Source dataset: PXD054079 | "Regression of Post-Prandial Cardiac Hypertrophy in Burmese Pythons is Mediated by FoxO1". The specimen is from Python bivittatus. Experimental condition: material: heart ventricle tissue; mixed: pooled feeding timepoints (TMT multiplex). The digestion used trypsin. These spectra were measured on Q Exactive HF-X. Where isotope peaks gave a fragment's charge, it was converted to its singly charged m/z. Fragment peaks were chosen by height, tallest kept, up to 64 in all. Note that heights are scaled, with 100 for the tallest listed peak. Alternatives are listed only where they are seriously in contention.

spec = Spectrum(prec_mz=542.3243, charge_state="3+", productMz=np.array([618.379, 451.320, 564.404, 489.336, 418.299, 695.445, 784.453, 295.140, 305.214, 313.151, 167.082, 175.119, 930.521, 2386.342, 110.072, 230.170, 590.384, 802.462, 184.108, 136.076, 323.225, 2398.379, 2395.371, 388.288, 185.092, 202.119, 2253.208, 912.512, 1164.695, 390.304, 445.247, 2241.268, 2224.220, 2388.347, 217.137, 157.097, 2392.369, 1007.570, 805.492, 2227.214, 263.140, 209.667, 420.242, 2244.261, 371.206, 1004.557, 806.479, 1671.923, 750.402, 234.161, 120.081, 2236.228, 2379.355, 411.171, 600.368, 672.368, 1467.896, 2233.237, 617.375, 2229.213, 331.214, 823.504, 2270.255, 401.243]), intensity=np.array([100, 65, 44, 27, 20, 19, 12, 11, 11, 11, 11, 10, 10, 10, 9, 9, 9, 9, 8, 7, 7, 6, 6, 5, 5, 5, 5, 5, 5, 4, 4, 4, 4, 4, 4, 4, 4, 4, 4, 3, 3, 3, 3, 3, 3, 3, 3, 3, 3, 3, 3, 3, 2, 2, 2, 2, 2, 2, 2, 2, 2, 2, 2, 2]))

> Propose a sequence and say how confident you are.
[+304.2071]-LAEPSQMLK[+304.2071]
P(correct): 99%

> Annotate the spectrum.
451.320 [y1 +K[+304.2071]], 564.404 [y2 +L], 695.445 [y3 +M], 823.504 [y4 +Q], 418.299 [b1 +[+304.2071]-L], 489.336 [b2 +A], 618.379 [b3 +E], 802.462 [b5 +PS], 930.521 [b6 +Q], 805.492 [y4-H2O], 806.479 [y4-NH3], 600.368 [b3-H2O], 784.453 [b5-H2O], 912.512 [b6-H2O], 390.304 [a1], 590.384 [a3], 157.097 [internal PS-CO], 167.082 [internal PS-H2O], 185.092 [internal PS], 295.140 [internal PSQ-H2O], 313.151 [internal PSQ], 305.214 [tag ion]

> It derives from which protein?
Catenin beta-1 (CTNNB1, A0A9F2Q4H9), residues 125 to 133 (shared; other genes: 1).

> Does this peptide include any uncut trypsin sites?
Zero missed sites.